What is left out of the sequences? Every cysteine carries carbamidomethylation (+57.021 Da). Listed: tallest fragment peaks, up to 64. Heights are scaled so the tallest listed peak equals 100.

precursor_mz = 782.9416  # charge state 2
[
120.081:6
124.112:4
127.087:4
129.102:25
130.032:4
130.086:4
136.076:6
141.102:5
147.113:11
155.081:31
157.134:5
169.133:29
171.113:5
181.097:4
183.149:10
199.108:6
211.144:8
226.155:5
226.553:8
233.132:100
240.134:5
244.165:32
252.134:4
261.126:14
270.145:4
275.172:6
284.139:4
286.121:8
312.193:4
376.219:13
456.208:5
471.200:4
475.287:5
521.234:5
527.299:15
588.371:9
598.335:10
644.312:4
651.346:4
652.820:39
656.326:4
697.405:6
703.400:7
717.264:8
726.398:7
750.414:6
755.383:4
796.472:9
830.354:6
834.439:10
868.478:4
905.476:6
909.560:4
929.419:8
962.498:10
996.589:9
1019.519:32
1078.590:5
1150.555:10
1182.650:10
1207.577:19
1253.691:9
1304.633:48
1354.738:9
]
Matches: {"LPTAGESIVVAPWPK": "secure"}
Modifications: none; Molecular formula: C74H117N17O20; Calculated mass: 1563.8661 Da; Precursor mass error: +1.6 ppm; Explained intensity: 28%; Backbone bonds with an ion: 12 of 14; Protein's organism: Fervidobacterium pennivorans; Neutral mass: 1563.869 Da
Peak annotations: 147.113 -> y1, 244.165 -> y2, 527.299 -> y4, 598.335 -> y5, 697.405 -> y6, 796.472 -> y7, 909.560 -> y8, 996.589 -> y9, 1182.650 -> y11, 1253.691 -> y12, 1354.738 -> y13, 726.398 -> y14 2+, 211.144 -> b2, 312.193 -> b3, 656.326 -> b7, 868.478 -> b9, 129.102 -> y1-H2O, 130.086 -> y1-NH3, 226.155 -> y2-H2O, 183.149 -> a2, 252.134 -> internal PTA-H2O, 270.145 -> internal PTA, 456.208 -> internal PTAGE
Probably mixed in: M(ox)IPGMGGAMDLVTGAK (2+), giving 261.126 -> b2, 275.172 -> y3, 376.219 -> y4, 475.287 -> y5, 588.371 -> y6, 703.400 -> y7, 834.439 -> y8, 905.476 -> y9, 962.498 -> y10, 1019.519 -> y11, 1150.555 -> y12, 1207.577 -> y13, 1304.633 -> y14

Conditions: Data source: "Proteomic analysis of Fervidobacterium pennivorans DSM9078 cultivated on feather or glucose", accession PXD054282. Species of origin: Fervidobacterium pennivorans DSM 9078. Recorded for this sample: strain: DSM 9078; genome: CP003260. The protease used was trypsin. Recorded on Orbitrap Exploris 480.